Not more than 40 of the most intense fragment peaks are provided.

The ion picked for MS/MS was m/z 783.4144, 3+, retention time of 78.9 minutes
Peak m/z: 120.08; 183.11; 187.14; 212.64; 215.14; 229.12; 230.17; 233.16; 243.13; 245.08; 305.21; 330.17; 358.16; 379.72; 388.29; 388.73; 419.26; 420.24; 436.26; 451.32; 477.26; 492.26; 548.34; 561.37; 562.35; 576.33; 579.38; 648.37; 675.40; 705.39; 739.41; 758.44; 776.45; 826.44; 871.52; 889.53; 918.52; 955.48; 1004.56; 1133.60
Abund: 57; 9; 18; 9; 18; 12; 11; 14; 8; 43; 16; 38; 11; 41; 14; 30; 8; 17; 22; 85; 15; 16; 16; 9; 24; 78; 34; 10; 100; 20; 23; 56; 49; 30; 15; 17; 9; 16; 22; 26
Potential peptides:
1) [TMTpro]-DGVVTIDEFIESC[Carbamidomethyl]QK[TMTpro] | 99%
Calculated monoisotopic mass: 2347.2227 Da
Precursor mass error: -0.5 ppm
Cleavages seen: 13 of 14
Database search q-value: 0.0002
Organism: Rattus norvegicus
Measured neutral mass: 2347.221 Da
Fragment matches: Imm-F 120.08 | internal-TI-CO 187.14 | internal-TI 215.14 | internal-ID 229.12 | internal-IE 243.13 | internal-DE 245.08 | whole tag 305.21 | internal-TID 330.17 | internal-IDE 358.16 | b1 420.24 | y1 451.32 | b2 477.26 | a3 548.34 | y2-H2O 561.37 | y2-NH3 562.35 | b3 576.33 | y2 579.38 | b4 675.40 | y3 739.41 | b5-H2O 758.44 | b5 776.45 | y4 826.44 | b6-H2O 871.52 | b6 889.53 | y5 955.48 | b7 1004.56 | b8 1133.60

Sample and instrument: The material is from Rattus norvegicus. The sample: material: whole brain. Proteolysis: trypsin. Fragmentation: HCD; instrument: Orbitrap Fusion.